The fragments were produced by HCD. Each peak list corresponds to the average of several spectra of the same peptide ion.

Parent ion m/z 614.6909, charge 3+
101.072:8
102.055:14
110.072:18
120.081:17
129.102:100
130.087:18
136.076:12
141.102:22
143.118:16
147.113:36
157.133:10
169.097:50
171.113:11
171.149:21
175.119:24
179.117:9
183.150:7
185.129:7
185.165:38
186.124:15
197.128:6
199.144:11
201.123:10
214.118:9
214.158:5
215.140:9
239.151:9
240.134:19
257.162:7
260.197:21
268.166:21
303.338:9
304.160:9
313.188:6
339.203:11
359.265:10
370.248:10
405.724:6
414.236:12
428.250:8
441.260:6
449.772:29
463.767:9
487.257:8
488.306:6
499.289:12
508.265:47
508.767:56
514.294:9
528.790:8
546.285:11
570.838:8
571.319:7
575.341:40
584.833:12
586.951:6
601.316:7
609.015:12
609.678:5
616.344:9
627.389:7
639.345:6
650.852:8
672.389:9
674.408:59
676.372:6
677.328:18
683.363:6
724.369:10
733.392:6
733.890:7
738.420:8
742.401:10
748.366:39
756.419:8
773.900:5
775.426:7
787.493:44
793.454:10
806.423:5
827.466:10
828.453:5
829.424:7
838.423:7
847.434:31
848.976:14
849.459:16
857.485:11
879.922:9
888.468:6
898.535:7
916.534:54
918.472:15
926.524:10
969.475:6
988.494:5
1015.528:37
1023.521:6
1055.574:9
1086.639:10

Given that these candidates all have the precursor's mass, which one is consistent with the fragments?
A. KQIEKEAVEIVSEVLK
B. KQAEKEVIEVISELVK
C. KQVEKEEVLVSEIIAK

Result: A, KQIEKEAVEIVSEVLK. Tally of matched b and y ions: 24 for A, 13 for B and 6 for C.

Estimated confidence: very high, 99%
Peak assignments: imm Q = 101.072, imm E = 102.055, b2-H2O(2+) = 120.081, y1-H2O = 129.102, y1-NH3 = 130.087, y1 = 147.113, b2-H2O = 239.151, b2-NH3 = 240.134, b2 = 257.162, y2 = 260.197, y3 = 359.265, b3 = 370.248, b7-NH3(2+) = 405.724, b7(2+) = 414.236, int. KEAV = 428.250, y8-H2O(2+) = 449.772, b8(2+) = 463.767, y4 = 488.306, b4 = 499.289, y5 = 575.341, b10(2+) = 584.833, precursor-NH3(3+) = 609.015, b5 = 627.389, y12(2+) = 672.389, y6 = 674.408, b13-H2O(2+) = 733.392, b13-NH3(2+) = 733.890, b6-H2O = 738.420, b13(2+) = 742.401, b6 = 756.419, y7 = 787.493, y14(2+) = 793.454, b7 = 827.466, y15-NH3(2+) = 848.976, y15(2+) = 857.485, y8-H2O = 898.535, y8 = 916.534, b8 = 926.524, b9 = 1055.574, y10 = 1086.639